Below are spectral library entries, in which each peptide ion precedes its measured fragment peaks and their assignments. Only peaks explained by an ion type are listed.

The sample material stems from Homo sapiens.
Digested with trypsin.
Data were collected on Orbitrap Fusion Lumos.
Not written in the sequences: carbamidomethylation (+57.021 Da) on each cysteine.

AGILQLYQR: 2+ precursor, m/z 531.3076
129.066 / 5 b2, 136.075 / 8 immonium Y, 175.119 / 22 y1, 214.155 / 9 a3, 242.150 / 61 b3
303.177 / 10 y2, 327.241 / 7 a4, 355.236 / 13 b4, 466.244 / 38 y3, 579.328 / 67 y4
690.363 / 20 y5-NH3, 707.386 / 100 y5, 803.442 / 6 y6-NH3, 820.471 / 95 y6
P(correct): 0.99